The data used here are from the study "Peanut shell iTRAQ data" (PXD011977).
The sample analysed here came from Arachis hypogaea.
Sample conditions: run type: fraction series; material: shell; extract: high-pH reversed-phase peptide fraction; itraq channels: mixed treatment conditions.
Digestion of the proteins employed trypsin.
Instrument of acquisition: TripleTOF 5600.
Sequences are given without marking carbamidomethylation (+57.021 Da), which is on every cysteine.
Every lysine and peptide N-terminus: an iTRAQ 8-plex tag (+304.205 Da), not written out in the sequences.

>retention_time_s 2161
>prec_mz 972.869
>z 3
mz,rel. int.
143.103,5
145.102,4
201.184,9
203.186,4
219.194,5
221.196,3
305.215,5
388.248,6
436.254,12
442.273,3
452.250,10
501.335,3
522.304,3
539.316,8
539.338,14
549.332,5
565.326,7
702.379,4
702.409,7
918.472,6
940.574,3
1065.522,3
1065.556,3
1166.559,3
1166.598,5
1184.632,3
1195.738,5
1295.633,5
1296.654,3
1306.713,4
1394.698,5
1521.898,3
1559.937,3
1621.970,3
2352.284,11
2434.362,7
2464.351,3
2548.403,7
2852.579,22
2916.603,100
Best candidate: M[Oxidation]IPTKPMVVETFSEYPPLGR (80%); MIPTKPM[Oxidation]VVETFSEYPPLGR (20%)
The site of the modification is ambiguous.
Ion assignments for the leading candidate:
* 442.273 = y4
* 539.338 = y5 +P
* 918.472 = y8 +SEY
* 1065.522 = y9 +F
* 1166.598 = y10 +T
* 1295.633 = y11 +E
* 1394.698 = y12 +V
* 2352.284 = y18
* 452.250 = b1 +M[Oxidation]
* 565.326 = b2 +I
* 1195.738 = b5 +PTK
* 1621.970 = b9
* 522.304 = y5-NH3
* 501.335 = b2-CH4SO
* 2916.603 = parent
* 305.215 = intact tag